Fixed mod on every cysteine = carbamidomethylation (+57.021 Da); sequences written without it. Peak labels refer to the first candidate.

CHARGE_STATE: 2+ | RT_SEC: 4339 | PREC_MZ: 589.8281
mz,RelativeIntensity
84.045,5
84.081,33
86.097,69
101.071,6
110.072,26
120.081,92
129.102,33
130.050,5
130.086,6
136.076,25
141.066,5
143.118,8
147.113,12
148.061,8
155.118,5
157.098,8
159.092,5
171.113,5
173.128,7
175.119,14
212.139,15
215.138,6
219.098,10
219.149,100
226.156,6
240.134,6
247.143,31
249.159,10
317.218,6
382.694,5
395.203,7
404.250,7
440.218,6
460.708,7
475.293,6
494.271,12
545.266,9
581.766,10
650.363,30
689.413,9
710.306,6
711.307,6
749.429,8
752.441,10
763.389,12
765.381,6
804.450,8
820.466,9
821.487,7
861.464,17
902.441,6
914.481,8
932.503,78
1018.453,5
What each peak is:
147.113: y1
317.218: y3
404.250: y4
475.293: y5
689.413: y7
804.450: y8
861.464: y9
932.503: y10
247.143: b2
129.102: y1-H2O
130.086: y1-NH3
914.481: y10-H2O
219.149: a2
143.118: VA-CO internal
171.113: VA internal
215.138: TI internal
84.081: immonium K-NH3
86.097: immonium L/I
120.081: immonium F
Assignment: FVAGDTIASAVK
How sure: 90%
Cleavages seen: 8 of 11
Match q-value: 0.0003
Source protein: proline dehydrogenase (BATR1942_14350, A0ABM5M146)
Position in protein: 31-42
Observed mass: 1177.642 Da

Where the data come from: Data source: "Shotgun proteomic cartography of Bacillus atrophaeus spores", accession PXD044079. The sample analysed here came from Bacillus atrophaeus ATCC 9372. Experimental condition: strain: ATCC 9372; material: spores; extract: SDS-PAGE single band, trypsin digest. Digested with trypsin. Instrument of acquisition: Q Exactive HF.